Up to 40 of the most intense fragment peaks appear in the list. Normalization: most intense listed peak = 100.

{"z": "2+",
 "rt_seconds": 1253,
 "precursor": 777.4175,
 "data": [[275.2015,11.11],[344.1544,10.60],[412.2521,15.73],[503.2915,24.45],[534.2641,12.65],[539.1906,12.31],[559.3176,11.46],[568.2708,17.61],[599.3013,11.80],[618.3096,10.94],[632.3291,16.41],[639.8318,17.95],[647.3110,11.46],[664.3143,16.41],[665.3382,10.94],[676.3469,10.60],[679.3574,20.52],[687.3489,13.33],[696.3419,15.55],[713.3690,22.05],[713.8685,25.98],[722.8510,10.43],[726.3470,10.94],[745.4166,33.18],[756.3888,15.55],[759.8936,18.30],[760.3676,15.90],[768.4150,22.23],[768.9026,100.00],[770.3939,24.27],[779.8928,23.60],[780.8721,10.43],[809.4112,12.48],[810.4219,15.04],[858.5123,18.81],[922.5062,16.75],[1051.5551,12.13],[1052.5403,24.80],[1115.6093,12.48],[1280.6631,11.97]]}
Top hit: KFYEQILENNKK
Estimated confidence: fairly high, 85%
Close rivals: KFYEQLLENNKK - very low, 15%
Leucine and isoleucine cannot be told apart here.
Formula: C71H112N18O21
Theoretical neutral mass: 1552.8249 Da
Precursor error: -2.9 ppm
Neutral mass: 1552.820 Da
Peak identities (top candidate): y4 503.2915; y5 632.3291; y6 745.4166; y7 858.5123; y9 1115.6093; y10++ 639.8318; y11++ 713.3690; b4 568.2708; b5 696.3419; b6 809.4112; b7 922.5062; b8 1051.5551; prec-H2O++ 768.4150; prec-NH3++ 768.9026; y11++ isotope 713.8685

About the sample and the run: Sample species: Flavobacterium sp. F52. Sample conditions: strain: DSM2064 (UW101); material: whole cells; medium: minimal A medium with glucose. Proteins were subjected to digestion with trypsin. Instrument: Orbitrap Fusion.